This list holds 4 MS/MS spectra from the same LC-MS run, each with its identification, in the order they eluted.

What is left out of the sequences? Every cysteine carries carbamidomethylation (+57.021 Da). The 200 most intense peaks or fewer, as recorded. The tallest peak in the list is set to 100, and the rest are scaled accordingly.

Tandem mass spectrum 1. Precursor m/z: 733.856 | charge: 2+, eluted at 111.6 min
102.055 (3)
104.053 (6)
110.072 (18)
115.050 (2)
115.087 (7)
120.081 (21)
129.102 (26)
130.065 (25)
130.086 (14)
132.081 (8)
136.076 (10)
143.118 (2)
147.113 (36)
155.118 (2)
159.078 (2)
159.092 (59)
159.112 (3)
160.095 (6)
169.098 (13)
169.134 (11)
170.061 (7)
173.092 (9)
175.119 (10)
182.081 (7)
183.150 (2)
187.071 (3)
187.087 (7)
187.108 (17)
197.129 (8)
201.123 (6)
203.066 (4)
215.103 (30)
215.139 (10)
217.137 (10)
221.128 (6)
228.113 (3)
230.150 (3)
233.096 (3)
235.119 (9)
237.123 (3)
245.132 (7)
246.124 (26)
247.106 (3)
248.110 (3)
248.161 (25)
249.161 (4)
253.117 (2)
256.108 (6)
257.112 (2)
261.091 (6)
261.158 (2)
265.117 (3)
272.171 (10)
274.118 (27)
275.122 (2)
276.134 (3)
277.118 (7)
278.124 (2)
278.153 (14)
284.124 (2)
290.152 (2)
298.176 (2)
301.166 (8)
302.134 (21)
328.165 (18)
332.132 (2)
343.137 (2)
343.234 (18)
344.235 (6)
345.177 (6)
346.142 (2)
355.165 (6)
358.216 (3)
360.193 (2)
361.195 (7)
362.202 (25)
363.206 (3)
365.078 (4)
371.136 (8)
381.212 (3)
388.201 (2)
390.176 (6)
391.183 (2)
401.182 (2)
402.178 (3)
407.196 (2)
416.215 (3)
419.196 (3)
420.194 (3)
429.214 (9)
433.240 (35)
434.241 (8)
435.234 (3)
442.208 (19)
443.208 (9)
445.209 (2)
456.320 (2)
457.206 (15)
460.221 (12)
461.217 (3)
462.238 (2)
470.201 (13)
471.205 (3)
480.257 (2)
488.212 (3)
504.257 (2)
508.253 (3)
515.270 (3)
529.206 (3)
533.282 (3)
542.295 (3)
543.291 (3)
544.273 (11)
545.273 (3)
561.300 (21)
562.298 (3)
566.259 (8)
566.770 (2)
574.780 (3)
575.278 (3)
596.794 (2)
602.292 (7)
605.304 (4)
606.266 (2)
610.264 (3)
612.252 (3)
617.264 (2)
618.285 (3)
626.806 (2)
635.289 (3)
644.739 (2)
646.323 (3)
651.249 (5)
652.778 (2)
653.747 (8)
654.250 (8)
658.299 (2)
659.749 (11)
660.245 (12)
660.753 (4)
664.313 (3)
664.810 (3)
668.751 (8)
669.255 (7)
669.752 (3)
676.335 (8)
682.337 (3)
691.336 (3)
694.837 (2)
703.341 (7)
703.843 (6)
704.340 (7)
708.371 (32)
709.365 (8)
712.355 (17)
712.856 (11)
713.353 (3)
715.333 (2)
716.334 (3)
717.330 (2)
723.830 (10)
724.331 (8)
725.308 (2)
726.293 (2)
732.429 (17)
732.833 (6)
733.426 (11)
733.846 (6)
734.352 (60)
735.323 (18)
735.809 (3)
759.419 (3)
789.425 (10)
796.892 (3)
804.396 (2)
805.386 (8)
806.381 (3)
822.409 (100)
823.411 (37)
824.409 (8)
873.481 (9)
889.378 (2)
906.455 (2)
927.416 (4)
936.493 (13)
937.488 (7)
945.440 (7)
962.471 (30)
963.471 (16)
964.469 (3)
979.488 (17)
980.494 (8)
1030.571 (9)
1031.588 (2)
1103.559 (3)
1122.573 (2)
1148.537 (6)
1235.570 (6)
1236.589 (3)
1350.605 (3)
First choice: VDSWR[+0.9840]NFQANTK (very strong, 99%)
Elemental formula: C64H95N19O21; Bonds covered: 10 of 11
Identified fragments: F immonium = 120.081; y1-H2O = 129.102; y1-NH3 = 130.086; y1 = 147.113; W immonium = 159.092; W immonium iso1 = 160.095; a2 = 187.108; DS internal = 203.066; b2 = 215.103; y2-H2O = 230.150; SW-CO internal = 246.124; y2 = 248.161; y2 iso1 = 249.161; SW-H2O internal = 256.108; SW-H2O internal iso1 = 257.112; SW internal = 274.118; SW internal iso1 = 275.122; FQ internal = 276.134; b3-H2O = 284.124; b3 = 302.134; y3-NH3 = 345.177; y3 = 362.202; y3 iso1 = 363.206; NFQ internal = 390.176; NFQ internal iso1 = 391.183; y4-NH3 = 416.215; y4 = 433.240; y4 iso1 = 434.241; a4 = 460.221; NFQA internal = 461.217; b4-H2O = 470.201; b4-H2O iso1 = 471.205; b4 = 488.212; y5-H2O = 543.291; y5-NH3 = 544.273; y5-NH3 iso1 = 545.273; y5 = 561.300; y5 iso1 = 562.298; y9-NH3++ = 574.780; y9-NH3++ iso1 = 575.278; y10++ = 626.806; y6-NH3 = 691.336; y6 = 708.371; y7-H2O = 804.396; y7-NH3 = 805.386; y7 = 822.409; y7 iso1 = 823.411; y7 iso2 = 824.409; b7-NH3 = 889.378; y8-NH3 = 962.471; y8-NH3 iso1 = 963.471; y8-NH3 iso2 = 964.469; y8 = 979.488; y8 iso1 = 980.494; y9-NH3 = 1148.537; y10-NH3 = 1235.570; y11-NH3 = 1350.605

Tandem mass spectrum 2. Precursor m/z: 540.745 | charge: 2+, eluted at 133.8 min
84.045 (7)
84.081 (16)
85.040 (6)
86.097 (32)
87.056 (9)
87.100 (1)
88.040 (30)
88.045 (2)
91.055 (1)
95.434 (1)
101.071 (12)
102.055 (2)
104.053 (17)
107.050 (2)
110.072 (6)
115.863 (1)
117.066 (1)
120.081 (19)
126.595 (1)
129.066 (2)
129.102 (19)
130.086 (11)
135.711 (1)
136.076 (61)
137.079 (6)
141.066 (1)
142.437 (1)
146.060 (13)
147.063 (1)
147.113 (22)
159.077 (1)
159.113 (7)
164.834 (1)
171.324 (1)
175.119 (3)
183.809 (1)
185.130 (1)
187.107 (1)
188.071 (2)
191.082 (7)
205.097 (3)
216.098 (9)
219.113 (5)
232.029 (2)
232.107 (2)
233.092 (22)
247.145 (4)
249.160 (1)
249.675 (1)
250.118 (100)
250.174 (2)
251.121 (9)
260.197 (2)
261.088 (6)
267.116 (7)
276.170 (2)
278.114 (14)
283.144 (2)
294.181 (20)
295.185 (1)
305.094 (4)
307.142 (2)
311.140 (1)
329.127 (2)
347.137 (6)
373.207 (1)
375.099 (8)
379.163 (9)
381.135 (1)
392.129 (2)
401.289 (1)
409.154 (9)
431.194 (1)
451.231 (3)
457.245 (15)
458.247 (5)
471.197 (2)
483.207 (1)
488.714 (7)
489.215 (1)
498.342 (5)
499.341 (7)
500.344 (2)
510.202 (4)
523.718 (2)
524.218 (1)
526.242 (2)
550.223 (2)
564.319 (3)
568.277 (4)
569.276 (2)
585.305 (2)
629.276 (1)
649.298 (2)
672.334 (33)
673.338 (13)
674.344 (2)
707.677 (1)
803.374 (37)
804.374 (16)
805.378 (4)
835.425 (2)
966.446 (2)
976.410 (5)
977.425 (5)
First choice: NYMSQYFK (very strong, 99%)
Elemental formula: C50H69N11O14S; Bonds covered: 7 of 7
Identified fragments: Q-NH3 immonium = 84.045; K-NH3 immonium = 84.081; a1 = 87.056; Q immonium = 101.071; M immonium = 104.053; F immonium = 120.081; y1-H2O = 129.102; y1-NH3 = 130.086; Y immonium = 136.076; Y immonium iso1 = 137.079; y1 = 147.113; SQ internal = 216.098; a2 = 250.118; a2 iso1 = 251.121; b2-NH3 = 261.088; y2-H2O = 276.170; b2 = 278.114; YF-CO internal = 283.144; y2 = 294.181; y2 iso1 = 295.185; YF internal = 311.140; MSQ-H2O internal = 329.127; MSQ internal = 347.137; SQY internal = 379.163; b3-NH3 = 392.129; b3 = 409.154; y3 = 457.245; y3 iso1 = 458.247; YMSQ internal = 510.202; y4-NH3 = 568.277; y4-NH3 iso1 = 569.276; y4 = 585.305; y5 = 672.334; y5 iso1 = 673.338; y5 iso2 = 674.344; y6 = 803.374; y6 iso1 = 804.374; y6 iso2 = 805.378; y7 = 966.446

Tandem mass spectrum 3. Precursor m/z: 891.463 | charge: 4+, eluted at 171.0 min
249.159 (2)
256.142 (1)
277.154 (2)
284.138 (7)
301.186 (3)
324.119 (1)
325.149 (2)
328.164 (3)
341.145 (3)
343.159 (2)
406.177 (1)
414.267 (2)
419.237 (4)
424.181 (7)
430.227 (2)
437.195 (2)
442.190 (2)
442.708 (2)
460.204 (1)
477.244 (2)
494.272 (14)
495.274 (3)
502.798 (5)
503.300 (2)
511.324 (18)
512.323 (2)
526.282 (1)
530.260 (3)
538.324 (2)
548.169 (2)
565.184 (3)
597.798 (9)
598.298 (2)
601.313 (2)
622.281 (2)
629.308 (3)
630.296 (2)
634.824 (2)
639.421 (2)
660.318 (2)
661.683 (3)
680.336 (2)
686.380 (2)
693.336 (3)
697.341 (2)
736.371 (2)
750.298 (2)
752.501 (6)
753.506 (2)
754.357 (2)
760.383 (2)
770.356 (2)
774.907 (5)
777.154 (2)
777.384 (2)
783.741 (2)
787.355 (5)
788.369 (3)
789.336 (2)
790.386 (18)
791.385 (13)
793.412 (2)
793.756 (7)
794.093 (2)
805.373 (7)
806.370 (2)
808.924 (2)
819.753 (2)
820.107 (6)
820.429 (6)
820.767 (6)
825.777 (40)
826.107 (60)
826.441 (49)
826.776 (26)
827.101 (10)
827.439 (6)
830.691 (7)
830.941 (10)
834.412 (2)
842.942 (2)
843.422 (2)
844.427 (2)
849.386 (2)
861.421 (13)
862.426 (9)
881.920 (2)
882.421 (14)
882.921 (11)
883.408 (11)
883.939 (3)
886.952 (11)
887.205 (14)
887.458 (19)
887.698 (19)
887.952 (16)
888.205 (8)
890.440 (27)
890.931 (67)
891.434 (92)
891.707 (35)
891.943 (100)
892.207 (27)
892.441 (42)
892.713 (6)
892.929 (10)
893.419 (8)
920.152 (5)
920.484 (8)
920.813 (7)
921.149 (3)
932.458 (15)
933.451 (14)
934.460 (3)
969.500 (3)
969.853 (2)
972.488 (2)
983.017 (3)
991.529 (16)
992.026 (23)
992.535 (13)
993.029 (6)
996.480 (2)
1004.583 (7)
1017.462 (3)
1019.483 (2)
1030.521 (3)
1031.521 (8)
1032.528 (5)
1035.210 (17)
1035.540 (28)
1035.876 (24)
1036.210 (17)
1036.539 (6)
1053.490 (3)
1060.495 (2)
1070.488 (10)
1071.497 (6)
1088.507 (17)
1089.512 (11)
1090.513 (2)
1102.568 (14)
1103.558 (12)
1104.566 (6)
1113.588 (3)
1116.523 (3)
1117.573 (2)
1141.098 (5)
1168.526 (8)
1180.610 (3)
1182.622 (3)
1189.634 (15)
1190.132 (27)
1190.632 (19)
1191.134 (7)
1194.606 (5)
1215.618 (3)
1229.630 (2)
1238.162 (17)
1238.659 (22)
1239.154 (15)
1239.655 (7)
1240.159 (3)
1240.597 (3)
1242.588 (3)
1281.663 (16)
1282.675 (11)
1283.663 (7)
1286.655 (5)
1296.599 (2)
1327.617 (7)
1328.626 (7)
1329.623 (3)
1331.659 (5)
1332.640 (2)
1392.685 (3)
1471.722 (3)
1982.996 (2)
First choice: EDSKPTFPWPPGNKPSLHSVNQDHDLKPLGPK (strong, 90%)
Elemental formula: C161H244N44O48; Bonds covered: 13 of 31
Identified fragments: y3 = 301.186; y4 = 414.267; b4-H2O = 442.190; b8-H2O++ = 442.708; b4 = 460.204; HDLK internal = 494.272; HDLK internal iso1 = 495.274; y9++ = 502.798; y9++ iso1 = 503.300; y5 = 511.324; y5 iso1 = 512.323; PTFPW internal = 629.308; y6 = 639.421; y7 = 752.501; y7 iso1 = 753.506; a7 = 777.384; b7-H2O = 787.355; b7 = 805.373; b7 iso1 = 806.370; y23+++ = 825.777; y23+++ iso1 = 826.107; y23+++ iso2 = 826.441; y23+++ iso3 = 826.776; y15++ = 842.942; prec-H2O++++ = 886.952; prec-NH3++++ = 887.205; prec-NH3++++ iso1 = 887.458; y25+++ = 920.152; y25+++ iso1 = 920.484; y25+++ iso2 = 920.813; y25+++ iso3 = 921.149; y18-NH3++ = 983.017; y18++ = 991.529; y18++ iso1 = 992.026; y18++ iso2 = 992.535; y18++ iso3 = 993.029; y9 = 1004.583; y28+++ = 1035.210; y28+++ iso1 = 1035.540; y28+++ iso2 = 1035.876; y28+++ iso3 = 1036.210; b9-H2O = 1070.488; b9-H2O iso1 = 1071.497; b9 = 1088.507; b9 iso1 = 1089.512; b9 iso2 = 1090.513; y21++ = 1141.098; b10-NH3 = 1168.526; y22++ = 1189.634; y22++ iso1 = 1190.132; y22++ iso2 = 1190.632; y22++ iso3 = 1191.134; y23++ = 1238.162; y23++ iso1 = 1238.659; y23++ iso2 = 1239.154; y23++ iso3 = 1239.655

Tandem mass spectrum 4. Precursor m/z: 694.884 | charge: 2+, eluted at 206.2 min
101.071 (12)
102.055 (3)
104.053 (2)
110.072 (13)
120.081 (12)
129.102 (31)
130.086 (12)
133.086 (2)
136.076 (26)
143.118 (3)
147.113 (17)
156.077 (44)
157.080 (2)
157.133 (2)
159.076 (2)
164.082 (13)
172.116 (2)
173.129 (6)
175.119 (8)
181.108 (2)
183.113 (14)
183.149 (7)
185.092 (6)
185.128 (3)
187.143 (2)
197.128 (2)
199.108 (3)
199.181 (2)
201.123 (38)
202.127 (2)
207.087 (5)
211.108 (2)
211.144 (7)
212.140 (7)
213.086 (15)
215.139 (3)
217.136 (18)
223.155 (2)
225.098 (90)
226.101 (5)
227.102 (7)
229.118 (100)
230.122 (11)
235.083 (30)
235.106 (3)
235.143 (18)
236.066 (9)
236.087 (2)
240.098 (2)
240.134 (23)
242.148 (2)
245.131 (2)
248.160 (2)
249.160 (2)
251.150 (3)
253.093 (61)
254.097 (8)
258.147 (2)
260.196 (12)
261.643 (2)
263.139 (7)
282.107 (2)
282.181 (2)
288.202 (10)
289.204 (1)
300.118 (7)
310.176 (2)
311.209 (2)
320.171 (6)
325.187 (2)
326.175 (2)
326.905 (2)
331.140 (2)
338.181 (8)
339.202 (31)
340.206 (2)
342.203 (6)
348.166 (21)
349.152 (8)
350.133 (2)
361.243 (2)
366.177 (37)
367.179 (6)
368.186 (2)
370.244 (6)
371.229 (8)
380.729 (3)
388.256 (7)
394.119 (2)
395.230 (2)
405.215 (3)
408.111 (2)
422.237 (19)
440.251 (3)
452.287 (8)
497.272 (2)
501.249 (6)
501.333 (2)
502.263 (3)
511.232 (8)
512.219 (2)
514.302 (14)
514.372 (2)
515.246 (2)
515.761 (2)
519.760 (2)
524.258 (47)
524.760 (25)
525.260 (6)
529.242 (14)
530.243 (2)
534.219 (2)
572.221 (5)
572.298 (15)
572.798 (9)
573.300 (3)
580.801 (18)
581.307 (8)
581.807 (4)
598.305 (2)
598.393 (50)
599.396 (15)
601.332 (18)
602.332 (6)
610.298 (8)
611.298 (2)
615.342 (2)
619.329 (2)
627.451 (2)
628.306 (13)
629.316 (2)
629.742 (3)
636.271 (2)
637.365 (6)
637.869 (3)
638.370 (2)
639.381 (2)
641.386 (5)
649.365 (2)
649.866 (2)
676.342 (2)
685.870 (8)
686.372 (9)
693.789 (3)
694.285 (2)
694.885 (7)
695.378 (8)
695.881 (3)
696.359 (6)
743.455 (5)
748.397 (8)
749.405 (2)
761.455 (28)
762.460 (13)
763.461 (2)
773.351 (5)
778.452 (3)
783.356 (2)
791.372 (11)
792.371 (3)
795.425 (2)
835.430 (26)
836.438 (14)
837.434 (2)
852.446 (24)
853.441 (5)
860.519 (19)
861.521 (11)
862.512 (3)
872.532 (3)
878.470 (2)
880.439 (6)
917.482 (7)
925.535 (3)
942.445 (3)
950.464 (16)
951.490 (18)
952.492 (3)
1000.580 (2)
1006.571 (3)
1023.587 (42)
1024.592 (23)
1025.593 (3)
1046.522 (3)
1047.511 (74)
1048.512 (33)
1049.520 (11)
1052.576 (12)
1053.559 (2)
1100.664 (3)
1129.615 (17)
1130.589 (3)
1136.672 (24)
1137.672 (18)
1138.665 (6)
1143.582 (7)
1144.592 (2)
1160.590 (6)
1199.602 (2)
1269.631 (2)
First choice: N[+0.9840]HLYVYPLQLK (very strong, 99%)
Elemental formula: C67H101N15O17; Bonds covered: 9 of 10
Identified fragments: Q immonium = 101.071; H immonium = 110.072; y1-H2O = 129.102; y1-NH3 = 130.086; Y immonium = 136.076; y1 = 147.113; PL-CO internal = 183.149; PL internal = 211.144; HL-CO internal = 223.155; a2 = 225.098; a2 iso1 = 226.101; b2-H2O = 235.083; YV-CO internal = 235.143; b2-NH3 = 236.066; LQ internal = 242.148; HL internal = 251.150; b2 = 253.093; b2 iso1 = 254.097; y2 = 260.196; YV internal = 263.139; a3 = 338.181; PLQ internal = 339.202; PLQ internal iso1 = 340.206; b3-H2O = 348.166; b3-NH3 = 349.152; b3 = 366.177; b3 iso1 = 367.179; b3 iso2 = 368.186; y3-H2O = 370.244; y3-NH3 = 371.229; y3 = 388.256; PLQL internal = 452.287; a4 = 501.249; YPLQ internal = 502.263; b4-H2O = 511.232; b4 = 529.242; b4 iso1 = 530.243; y5 = 598.393; y5 iso1 = 599.396; b5-H2O = 610.298; b5-H2O iso1 = 611.298; b5 = 628.306; y10++ = 637.365; y10++ iso1 = 637.869; y10++ iso2 = 638.370; prec-H2O++ = 685.870; prec-NH3++ = 686.372; prec++ = 694.885; y6 = 761.455; y6 iso1 = 762.460; y6 iso2 = 763.461; b6 = 791.372; b6 iso1 = 792.371; y7 = 860.519; y7 iso1 = 861.521; y8 = 1023.587; y8 iso1 = 1024.592; y8 iso2 = 1025.593; y9 = 1136.672; y9 iso1 = 1137.672

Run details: Sample origin: Homo sapiens. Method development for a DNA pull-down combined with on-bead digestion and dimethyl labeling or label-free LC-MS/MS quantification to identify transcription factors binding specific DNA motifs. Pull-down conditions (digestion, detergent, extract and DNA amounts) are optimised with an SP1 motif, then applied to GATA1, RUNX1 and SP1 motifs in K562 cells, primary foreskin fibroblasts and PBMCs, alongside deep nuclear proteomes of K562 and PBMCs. Sample details: material: peripheral blood mononuclear cell nuclear extract; treatment: none (nuclear proteome); extract: nuclear extract, FASP digest; method: label-free, SAX fractionation; fraction: SAX pH 8. Digestion of the proteins employed trypsin. The technique used to fragment the peptides was HCD.